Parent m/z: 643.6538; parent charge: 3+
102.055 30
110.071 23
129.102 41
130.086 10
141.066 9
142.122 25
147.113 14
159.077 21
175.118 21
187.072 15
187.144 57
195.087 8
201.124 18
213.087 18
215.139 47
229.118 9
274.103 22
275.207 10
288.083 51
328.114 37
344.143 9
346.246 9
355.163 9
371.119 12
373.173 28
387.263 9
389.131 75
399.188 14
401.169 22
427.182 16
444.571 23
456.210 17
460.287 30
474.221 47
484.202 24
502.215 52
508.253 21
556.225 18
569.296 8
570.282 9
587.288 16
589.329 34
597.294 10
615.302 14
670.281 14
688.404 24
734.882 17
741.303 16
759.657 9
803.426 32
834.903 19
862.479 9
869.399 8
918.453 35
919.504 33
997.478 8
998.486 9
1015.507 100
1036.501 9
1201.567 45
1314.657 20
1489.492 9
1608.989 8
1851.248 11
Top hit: ITGDDIIGEPDDVENAKK - 0.99
Modifications: none; Formula: C81H133N21O33; Monoisotopic mass: 1927.9375 Da; Bond coverage: 13 of 17; Stretches of unproven order: I1-T2, G3-D5, G8-E9
Matched peaks: 1015.507 [y9] | 389.131 [internal TGDD] | 187.144 [a2] | 502.215 [b5] | 288.083 [internal GDD] | 474.221 [a5] | 215.139 [b2] | 1201.567 [y11] | 129.102 [y1-H2O] | 328.114 [internal PDD] | 918.453 [y8] | 589.329 [y5] | 803.426 [y7] | 102.055 [imm. E] | 460.287 [y4] | 484.202 [b5-H2O] | 688.404 [y6] | 274.103 [internal TGD] | 401.169 [internal GDDI] | 159.077 [internal TG] | 508.253 [y9++] | 1314.657 [y12] | 213.087 [internal PD] | 556.225 [internal PDDVE] | 201.124 [internal DI-CO] | 427.182 [internal PDDV] | 187.072 [internal GE] | 147.113 [y1] | 615.302 [b6] | 275.207 [y2] | 597.294 [b6-H2O] | 130.086 [y1-NH3] | 346.246 [y3] | 998.486 [y9-NH3] | 229.118 [internal DI] | 344.143 [internal DDI] | 141.066 [internal TG-H2O]

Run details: organism=Haloferax volcanii. Experimental condition: material: cytoplasmic extract, nickel affinity eluate; extract: His6-tag co-affinity isolation, tryptic digest. Proteolysis was carried out with trypsin. The fragmentation method was HCD, and the measurements were made on LTQ Orbitrap Velos.